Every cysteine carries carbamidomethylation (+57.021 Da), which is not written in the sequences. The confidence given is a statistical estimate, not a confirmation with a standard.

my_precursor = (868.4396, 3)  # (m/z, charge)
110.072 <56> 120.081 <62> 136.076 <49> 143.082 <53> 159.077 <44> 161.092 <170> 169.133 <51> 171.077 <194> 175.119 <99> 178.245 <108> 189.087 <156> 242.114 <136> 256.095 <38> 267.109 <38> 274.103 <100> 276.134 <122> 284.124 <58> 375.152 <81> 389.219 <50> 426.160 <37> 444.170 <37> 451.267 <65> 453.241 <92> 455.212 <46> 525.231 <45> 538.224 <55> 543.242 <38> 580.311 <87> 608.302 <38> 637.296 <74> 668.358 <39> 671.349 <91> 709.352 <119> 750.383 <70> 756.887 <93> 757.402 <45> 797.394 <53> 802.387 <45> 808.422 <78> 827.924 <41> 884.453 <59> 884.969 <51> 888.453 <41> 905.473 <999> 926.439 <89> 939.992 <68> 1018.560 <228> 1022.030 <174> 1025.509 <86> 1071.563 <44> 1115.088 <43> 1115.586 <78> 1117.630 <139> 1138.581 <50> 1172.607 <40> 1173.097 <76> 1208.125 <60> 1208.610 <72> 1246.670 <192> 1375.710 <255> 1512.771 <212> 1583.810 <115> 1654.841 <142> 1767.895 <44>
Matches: {"TSADSVFQIAAHEEVIPVEELYR": "99%"}
Mods: none
Elemental formula: C116H179N29O39
Theoretical neutral mass: 2602.2915 Da
Bonds covered: 18 of 22
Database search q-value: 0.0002
Peptide ends: one end was not made by the enzyme
Order taken from the database: T1-S2, F7-I9, L21-Y22
Fragment assignments:
imm H 110.072
imm F 120.081
imm Y 136.076
internal-AA 143.082
internal-SA 159.077
a2 161.092
b2-H2O 171.077
y1 175.119
b2 189.087
b3-H2O 242.114
internal-SAD-H2O 256.095
internal-HE 267.109
internal-SAD 274.103
internal-FQ 276.134
b4 375.152
internal-FQI 389.219
b5-H2O 444.170
y3 451.267
y7++ 453.241
internal-PVEE 455.212
b6-H2O 543.242
y4 580.311
y5 709.352
y12++ 756.887
y6 808.422
y14++ 827.924
y7-NH3 888.453
y7 905.473
y16-NH3++ 939.992
y8 1018.560
y17++ 1022.030
y18++ 1071.563
y19++ 1115.088
y19++ 13C 1115.586
y9 1117.630
y20++ 1172.607
y21++ 1208.125
y10 1246.670
y11 1375.710
y12 1512.771
y13 1583.810
y14 1654.841

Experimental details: Sample from Moorella thermoacetica ATCC 39073. Recorded for this sample: strain: ATCC 39073. The protease used was trypsin. Acquisition: HCD on Orbitrap Fusion Lumos.